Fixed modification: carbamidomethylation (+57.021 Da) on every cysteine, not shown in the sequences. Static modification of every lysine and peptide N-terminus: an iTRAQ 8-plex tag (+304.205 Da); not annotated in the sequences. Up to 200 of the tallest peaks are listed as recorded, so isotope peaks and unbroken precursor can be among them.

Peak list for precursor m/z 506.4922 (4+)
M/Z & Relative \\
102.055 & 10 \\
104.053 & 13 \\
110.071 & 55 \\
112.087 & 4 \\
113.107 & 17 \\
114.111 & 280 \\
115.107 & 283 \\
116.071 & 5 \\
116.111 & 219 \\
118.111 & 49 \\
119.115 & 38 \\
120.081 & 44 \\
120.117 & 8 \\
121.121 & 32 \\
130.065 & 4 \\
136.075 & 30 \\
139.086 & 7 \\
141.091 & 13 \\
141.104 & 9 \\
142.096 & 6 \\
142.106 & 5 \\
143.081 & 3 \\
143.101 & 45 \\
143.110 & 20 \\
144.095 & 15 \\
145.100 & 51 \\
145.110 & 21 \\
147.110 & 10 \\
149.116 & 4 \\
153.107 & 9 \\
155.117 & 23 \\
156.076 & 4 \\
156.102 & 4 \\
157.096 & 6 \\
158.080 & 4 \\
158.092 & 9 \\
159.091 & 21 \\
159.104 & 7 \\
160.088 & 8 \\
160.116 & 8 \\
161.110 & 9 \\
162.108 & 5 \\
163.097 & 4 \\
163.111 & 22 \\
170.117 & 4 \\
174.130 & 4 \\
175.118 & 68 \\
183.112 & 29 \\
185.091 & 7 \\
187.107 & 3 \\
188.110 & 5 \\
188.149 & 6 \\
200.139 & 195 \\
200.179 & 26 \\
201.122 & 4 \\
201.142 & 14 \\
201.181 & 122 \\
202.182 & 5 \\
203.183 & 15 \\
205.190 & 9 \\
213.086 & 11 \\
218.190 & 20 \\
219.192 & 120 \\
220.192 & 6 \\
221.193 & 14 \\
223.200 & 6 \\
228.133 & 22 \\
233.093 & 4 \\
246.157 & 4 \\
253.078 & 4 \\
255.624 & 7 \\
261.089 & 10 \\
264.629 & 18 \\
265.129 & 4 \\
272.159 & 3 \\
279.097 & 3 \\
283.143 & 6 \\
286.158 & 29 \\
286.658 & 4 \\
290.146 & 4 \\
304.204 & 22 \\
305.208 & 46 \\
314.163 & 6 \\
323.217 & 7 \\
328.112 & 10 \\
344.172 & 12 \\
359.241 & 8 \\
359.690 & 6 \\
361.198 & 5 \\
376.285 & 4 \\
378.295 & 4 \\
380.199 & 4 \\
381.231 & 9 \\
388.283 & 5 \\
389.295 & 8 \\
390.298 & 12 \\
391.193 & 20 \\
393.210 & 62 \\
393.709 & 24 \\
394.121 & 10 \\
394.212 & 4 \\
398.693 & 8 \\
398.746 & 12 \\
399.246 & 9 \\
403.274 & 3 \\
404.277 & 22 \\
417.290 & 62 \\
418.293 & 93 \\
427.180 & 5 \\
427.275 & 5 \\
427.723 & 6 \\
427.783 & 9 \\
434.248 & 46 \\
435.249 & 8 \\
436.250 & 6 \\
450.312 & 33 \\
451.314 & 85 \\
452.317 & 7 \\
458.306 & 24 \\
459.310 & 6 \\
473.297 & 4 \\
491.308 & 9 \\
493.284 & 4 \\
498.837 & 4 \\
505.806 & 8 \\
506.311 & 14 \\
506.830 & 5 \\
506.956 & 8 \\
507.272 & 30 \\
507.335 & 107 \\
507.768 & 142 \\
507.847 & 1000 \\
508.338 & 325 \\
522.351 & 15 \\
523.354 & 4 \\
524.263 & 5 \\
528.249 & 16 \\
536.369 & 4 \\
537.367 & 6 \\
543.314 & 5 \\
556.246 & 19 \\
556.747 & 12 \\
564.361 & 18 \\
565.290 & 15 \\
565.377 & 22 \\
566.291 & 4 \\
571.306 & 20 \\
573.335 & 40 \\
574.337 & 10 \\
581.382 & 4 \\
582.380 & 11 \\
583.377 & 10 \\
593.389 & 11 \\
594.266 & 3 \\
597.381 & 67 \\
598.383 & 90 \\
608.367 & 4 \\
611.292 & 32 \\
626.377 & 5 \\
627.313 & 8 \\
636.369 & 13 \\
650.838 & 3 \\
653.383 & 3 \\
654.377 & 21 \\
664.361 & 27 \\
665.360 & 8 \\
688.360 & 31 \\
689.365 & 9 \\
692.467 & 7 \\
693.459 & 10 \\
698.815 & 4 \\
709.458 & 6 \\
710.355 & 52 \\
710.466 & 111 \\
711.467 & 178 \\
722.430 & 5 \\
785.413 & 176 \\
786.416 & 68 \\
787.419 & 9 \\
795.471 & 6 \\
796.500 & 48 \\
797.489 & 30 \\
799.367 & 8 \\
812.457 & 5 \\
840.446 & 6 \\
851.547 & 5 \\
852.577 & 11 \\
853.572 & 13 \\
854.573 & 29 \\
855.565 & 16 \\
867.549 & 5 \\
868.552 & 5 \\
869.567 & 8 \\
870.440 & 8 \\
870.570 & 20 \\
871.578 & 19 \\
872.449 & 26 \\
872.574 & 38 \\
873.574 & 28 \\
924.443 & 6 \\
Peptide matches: {"EHFYDDLGDVHTDR": "weak, 60%", "something else": "weak, 40%"}
Observed mass: 2021.940 Da
Fragment ions:
- 102.055: immonium E
- 110.071: immonium H
- 112.087: immonium R-NH3
- 113.107: reporter
- 114.111: reporter
- 115.107: reporter
- 116.111: reporter
- 118.111: reporter
- 119.115: reporter
- 120.117: reporter
- 121.121: reporter
- 136.075: immonium Y
- 158.092: y1-NH3
- 175.118: y1
- 255.624: y4-H2O++
- 264.629: y4++
- 265.129: y4++ isotope
- 286.158: b2++
- 286.658: b2++ isotope
- 290.146: y2
- 305.208: intact tag
- 314.163: y5++
- 359.690: b3++
- 391.193: y3
- 434.248: b1
- 435.249: b1 isotope
- 528.249: y4
- 543.314: a2
- 556.246: b6++
- 556.747: b6++ isotope
- 571.306: b2
- 627.313: y5
- 698.815: b9++
- 799.367: y7

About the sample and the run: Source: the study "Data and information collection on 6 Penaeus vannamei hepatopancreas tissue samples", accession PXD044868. Source organism: Penaeus vannamei. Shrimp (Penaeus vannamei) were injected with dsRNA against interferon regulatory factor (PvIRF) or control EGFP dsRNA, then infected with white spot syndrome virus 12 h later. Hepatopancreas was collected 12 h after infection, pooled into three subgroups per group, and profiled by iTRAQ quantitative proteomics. Recorded for this sample: material: hepatopancreas; treatment: white spot syndrome virus infection; time: 12 h post infection. Proteins were cut into peptides with trypsin. The measurements were made on Q Exactive HF.